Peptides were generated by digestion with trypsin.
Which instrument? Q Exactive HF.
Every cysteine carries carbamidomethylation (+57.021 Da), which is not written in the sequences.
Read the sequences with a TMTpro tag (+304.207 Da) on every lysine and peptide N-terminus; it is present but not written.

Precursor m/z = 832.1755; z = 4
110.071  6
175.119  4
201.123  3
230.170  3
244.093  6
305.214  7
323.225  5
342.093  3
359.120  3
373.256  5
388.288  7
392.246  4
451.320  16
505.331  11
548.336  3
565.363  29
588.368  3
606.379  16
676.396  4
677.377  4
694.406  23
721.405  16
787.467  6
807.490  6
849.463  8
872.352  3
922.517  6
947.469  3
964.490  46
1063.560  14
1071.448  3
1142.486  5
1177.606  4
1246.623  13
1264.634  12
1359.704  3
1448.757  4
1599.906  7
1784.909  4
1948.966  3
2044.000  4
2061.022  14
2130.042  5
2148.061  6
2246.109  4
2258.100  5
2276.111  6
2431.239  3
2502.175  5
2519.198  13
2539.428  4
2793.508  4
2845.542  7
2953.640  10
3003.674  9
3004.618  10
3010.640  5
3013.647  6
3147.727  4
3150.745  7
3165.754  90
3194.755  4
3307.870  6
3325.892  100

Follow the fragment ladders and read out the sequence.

The neutral mass of the precursor (m/z 832.1755, 4+) is 3324.673 Da.

y-ion series, C-terminus onward, starting at 19.018 (water plus a proton):
y1 451.320: +432.302 = K(+304.21)
y2 565.363: +114.043 = N
y3 694.406: +129.043 = E
y4 807.490: +113.084 = L/I
y5 922.517: +115.027 = D
y ion 1948.966: +1026.449 = unidentified residues
Intact peptide (MH+) less the final y ion: 1376.71 = unidentified residues

The b ions, taken from the N-terminus, build up from a proton (1.007):
b1 392.246: +391.239 = S with the terminal +304.21
b2 505.331: +113.085 = L/I
b3 606.379: +101.048 = T
b4 721.405: +115.026 = D
b5 849.463: +128.058 = Q
b6 964.490: +115.027 = D
b7 1063.560: +99.070 = V
b8 1177.606: +114.046 = N
b9 1264.634: +87.028 = S
b11 1448.757: +184.123 = possibly A + L/I (order not shown)
b ion 1784.909: +336.152 = unidentified residues
b ion 2061.022: +276.113 = possibly E + F (order not shown)
b ion 2148.061: +87.039 = S
b ion 2276.111: +128.050 = Q
b ion 2519.198: +243.087 = possibly D + Q, or E + N, or G + W (order not shown)

Joining the ladders at b 1264.634 and y 1948.966: 113.09 = L/I
Joining the ladders at b 1448.757 and y 1948.966: 71.04 = A
Joining the ladders at b 2276.111 and y 922.517: 128.06 = Q

Reading, N- to C-terminus: SLTDQDVNSLA<gap 336.152><gap 276.113>SQQDLENK (unresolved stretches are given as masses). I and L are not distinguished.

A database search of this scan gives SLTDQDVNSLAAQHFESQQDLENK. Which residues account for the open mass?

AQH weighs 336.155, for the gap of 336.152.
FE weighs 276.111, for the gap of 276.113.
Peptide mass: 3324.672 Da (calculated).

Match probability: 99%
Assignments: {"451.320": "y1+", "565.363": "y2+", "694.406": "y3+", "807.490": "y4+", "922.517": "y5+", "1948.966": "y14+", "392.246": "b1+", "505.331": "b2+", "606.379": "b3+", "721.405": "b4+", "849.463": "b5+", "964.490": "b6+", "1063.560": "b7+", "1177.606": "b8+", "1264.634": "b9+", "1448.757": "b11+", "1784.909": "b14+", "2061.022": "b16+", "2148.061": "b17+", "2276.111": "b18+", "2519.198": "b20+", "548.336": "y2-NH3+", "676.396": "y3-H2O+", "677.377": "y3-NH3+", "2246.109": "y17-NH3+", "588.368": "b3-H2O+", "947.469": "b6-NH3+", "1246.623": "b9-H2O+", "1359.704": "b10-H2O+", "2044.000": "b16-NH3+", "2130.042": "b17-H2O+", "2258.100": "b18-H2O+", "2502.175": "b20-NH3+", "201.123": "SL internal", "244.093": "DQ internal", "359.120": "DQD internal", "110.071": "immonium H", "305.214": "whole tag"}